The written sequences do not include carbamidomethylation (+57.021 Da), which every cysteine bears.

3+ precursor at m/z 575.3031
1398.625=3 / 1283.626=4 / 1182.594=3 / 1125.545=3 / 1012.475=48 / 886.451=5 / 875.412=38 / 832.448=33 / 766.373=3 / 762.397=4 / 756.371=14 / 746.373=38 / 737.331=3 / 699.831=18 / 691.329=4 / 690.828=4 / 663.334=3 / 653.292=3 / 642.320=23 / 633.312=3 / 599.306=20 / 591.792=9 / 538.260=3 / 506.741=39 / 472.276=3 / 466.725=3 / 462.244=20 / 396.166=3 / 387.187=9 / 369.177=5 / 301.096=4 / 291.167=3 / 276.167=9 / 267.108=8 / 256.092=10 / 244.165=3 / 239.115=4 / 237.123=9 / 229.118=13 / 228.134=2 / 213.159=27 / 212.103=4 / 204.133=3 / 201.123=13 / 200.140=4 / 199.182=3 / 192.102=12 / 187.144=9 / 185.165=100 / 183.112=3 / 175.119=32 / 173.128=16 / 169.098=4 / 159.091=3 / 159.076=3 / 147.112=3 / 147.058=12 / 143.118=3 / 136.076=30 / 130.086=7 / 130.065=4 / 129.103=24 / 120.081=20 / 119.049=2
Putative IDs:
1) LVIDTGIHEFHWTR (confidence 99%)
Modified residues: none
Mass error: +1.9 ppm
Intensity explained: 68%
From protein: Uncharacterized protein (DPMN_012306, A0A9D4N6S4)
Taxon: Dreissena polymorpha
Stretches of unproven order: L1-V2
Fragment ions: imm(F) = 120.081, internal TG = 159.076, imm(W) = 159.091, y1 = 175.119, a2 = 185.165, internal ID-CO = 201.123, b2 = 213.159, internal ID = 229.118, internal HE-CO = 239.115, internal HE = 267.108, y2 = 276.167, internal IDTG = 387.187, y3 = 462.244, y7++ = 506.741, y9++ = 591.792, y4 = 599.306, y10-H2O++ = 633.312, y10++ = 642.320, y11-H2O++ = 690.828, y11-NH3++ = 691.329, y11++ = 699.831, y5 = 746.373, y12++ = 756.371, y6 = 875.412, y7 = 1012.475, y8 = 1125.545, y9 = 1182.594, y10 = 1283.626

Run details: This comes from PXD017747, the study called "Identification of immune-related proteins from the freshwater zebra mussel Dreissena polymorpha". Species of origin: Dreissena polymorpha. Peptides were generated by digestion with trypsin. These spectra were measured on Q Exactive HF.